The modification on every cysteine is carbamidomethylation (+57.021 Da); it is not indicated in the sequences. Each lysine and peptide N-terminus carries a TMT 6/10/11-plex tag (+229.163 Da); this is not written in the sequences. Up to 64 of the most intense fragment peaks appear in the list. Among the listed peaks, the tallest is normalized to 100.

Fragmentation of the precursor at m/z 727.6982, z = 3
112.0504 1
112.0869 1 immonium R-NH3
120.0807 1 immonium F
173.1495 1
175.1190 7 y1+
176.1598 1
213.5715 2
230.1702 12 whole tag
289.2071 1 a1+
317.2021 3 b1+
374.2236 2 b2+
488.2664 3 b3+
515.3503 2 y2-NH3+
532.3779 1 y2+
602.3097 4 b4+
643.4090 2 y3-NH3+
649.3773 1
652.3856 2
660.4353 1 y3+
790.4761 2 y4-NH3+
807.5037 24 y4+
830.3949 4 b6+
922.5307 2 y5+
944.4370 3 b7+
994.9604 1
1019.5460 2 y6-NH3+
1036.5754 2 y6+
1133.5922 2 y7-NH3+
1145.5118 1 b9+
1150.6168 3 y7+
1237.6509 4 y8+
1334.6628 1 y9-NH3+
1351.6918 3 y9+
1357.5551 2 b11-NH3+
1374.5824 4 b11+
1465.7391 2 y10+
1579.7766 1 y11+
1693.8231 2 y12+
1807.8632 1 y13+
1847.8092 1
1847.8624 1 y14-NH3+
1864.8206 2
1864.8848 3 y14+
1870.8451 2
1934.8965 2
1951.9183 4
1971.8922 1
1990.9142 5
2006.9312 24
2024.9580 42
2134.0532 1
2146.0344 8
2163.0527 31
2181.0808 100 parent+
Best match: SGNNNNNSNNDFQKR, 99%
Modified residues: only the fixed ones; Mass error: +0.1 ppm; Share of listed intensity explained: 61%; Backbone bonds with an ion: 14 of 14; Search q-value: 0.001; Protein: Thyroid hormone receptor-associated protein 3 (THRAP3, Q9Y2W1); Residues: 849-863; Observed mass: 2180.073 Da; Stretches of unproven order: none

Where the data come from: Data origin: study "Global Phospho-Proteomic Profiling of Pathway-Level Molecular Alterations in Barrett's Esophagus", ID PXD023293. Organism: Homo sapiens. Experimental condition: material: esophageal biopsy; multiplexed: Barrett's esophagus, paired adjacent normal and non-Barrett's control biopsies. Peptides were produced with trypsin as the protease. Data were collected on Q Exactive HF-X. The peak lists were processed by MaxQuant, which moves fragments of known charge to their 1+ m/z.